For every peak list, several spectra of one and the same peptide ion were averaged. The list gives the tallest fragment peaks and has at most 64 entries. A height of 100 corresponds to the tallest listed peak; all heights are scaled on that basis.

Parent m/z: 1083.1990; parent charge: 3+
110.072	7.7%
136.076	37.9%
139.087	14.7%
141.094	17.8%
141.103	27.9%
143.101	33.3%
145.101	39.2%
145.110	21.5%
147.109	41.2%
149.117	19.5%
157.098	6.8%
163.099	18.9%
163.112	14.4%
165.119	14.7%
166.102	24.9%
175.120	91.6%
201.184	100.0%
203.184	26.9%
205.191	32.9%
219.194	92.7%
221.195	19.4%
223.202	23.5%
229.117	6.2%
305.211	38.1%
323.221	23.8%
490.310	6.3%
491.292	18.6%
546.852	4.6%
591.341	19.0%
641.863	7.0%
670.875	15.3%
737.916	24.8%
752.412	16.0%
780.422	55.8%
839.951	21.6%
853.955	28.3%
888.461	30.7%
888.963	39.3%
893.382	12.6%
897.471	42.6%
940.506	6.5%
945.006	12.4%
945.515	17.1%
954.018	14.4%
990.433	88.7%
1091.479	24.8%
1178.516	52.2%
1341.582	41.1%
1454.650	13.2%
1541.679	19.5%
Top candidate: (itraq8)-WK(itraq8)EETGYGFSLYSTPSENLC(cam)DR (0.99)
PTMs: an iTRAQ 8-plex tag on the N-terminus, an iTRAQ 8-plex tag on K2 and carbamidomethylation on C20; Molecular formula: C130[13C]14H215N35[15N]2O46S; Monoisotopic mass: 3246.5753 Da; Order not shown by the fragments: K2-E4, G6-G8, S16-D21
Matched peaks:
mz,ion
175.12,y1+
990.43,y8+
780.42,b8++
1178.52,y10+
897.47,b10++
1341.58,y11+
888.96,b10-NH3++
305.21,cleaved tag
136.08,immonium Y
888.46,b10-H2O++
853.96,b9++
1091.48,y9+
1541.68,y13+
591.34,b4++
491.29,b1+
945.52,b11-NH3++
954.02,b11++
1454.65,y12+
893.38,y7+
945.01,b11-H2O++
641.86,b5++

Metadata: The sample was prepared from Escherichia coli. Peptides were fragmented with HCD.